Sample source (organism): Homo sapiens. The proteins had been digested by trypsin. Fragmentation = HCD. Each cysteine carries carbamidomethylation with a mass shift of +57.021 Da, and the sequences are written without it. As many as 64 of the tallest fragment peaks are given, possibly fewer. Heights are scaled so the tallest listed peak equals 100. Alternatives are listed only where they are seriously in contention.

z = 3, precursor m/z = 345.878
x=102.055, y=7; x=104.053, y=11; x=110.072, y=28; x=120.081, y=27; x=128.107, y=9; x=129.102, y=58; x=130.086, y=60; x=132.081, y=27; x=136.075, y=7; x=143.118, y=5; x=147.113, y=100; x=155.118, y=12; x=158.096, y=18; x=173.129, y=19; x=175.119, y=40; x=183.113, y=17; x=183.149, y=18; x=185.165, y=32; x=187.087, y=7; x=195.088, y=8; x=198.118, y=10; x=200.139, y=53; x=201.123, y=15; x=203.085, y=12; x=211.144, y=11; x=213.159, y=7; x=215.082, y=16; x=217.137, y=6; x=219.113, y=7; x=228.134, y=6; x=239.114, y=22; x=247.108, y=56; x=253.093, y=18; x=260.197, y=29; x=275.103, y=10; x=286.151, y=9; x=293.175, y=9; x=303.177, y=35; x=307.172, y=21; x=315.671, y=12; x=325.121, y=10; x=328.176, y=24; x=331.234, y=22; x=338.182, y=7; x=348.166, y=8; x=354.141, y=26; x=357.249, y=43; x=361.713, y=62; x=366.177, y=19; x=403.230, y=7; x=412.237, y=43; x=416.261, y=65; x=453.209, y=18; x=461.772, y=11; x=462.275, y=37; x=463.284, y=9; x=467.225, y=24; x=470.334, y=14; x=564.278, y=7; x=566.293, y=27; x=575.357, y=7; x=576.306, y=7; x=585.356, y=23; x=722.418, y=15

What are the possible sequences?
IVTHDIPIK - 99%

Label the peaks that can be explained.
mz,ion
110.072,imm. H
129.102,y1-H2O
130.086,y1-NH3
147.113,y1
185.165,a2
213.159,b2
260.197,y2
338.182,int(VTH)
354.141,int(THD)
357.249,y3
361.713,y6++
366.177,int(HDI)
403.230,y7-H2O++
412.237,y7++
453.209,int(VTHD)
461.772,y8++
467.225,int(THDI)
470.334,y4
566.293,b5
585.356,y5
722.418,y6